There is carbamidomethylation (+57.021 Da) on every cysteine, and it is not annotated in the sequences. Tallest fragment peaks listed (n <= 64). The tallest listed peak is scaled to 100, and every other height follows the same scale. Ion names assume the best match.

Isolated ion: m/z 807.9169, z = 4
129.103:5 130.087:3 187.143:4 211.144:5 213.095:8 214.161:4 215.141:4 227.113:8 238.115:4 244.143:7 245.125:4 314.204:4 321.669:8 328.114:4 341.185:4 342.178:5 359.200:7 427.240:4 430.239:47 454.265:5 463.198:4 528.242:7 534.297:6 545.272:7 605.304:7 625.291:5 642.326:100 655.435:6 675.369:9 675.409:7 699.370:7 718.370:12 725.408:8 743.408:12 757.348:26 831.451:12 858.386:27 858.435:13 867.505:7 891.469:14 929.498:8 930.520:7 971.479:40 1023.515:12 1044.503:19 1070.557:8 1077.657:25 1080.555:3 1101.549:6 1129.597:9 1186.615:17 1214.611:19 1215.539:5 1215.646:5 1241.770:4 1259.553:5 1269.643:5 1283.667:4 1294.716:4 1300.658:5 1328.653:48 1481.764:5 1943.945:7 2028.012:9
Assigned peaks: 359.200 = y3 +PSR | 430.239 = y4 +A | 545.272 = y5 +D | 642.326 = y6 +P | 321.669 = y6++ | 757.348 = y7 +D | 858.386 = y8 +T | 971.479 = y9 +L | 1070.557 = y10 +V | 244.143 = b2 +SR | 743.408 = b7 | 929.498 = b8 +W | 1044.503 = b9 +D | 1101.549 = b10 +G | 1214.611 = b11 +L | 1328.653 = b12 +N | 891.469 = b16++ | 1023.515 = b18++ +YT | 1129.597 = b20++ +LV | 245.125 = y2-NH3 | 342.178 = y3-NH3 | 528.242 = y5-NH3 | 625.291 = y6-NH3 | 227.113 = b2-NH3 | 725.408 = b7-H2O | 2028.012 = b18-H2O | 187.143 = internal-IT-CO | 215.141 = internal-IT | 328.114 = internal-DPD | 341.185 = internal-PDK | 454.265 = internal-PDKL
Shortlist:
  SRPTSITWDGLNPDKLYTLVLTDPDAPSR (confidence 99%)
Modified residues: none
Monoisotopic mass: 3227.6463 Da
Error: -2.4 ppm
Intensity explained: 68%
Cleavages seen: 17 of 28
Source protein: Phosphatidylethanolamine-binding protein 1 (PEBP1, A0A8D1IYQ4)
Species: Sus scrofa
Order not shown by the fragments: S1-R2, P3-T7, P13-L16, Y17-T18, P27-R29

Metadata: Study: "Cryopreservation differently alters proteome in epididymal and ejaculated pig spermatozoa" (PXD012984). The sample is from Sus scrofa domesticus. The sample: material: spermatozoa. The proteins were cleaved with trypsin. Note that the instrument was TripleTOF 5600.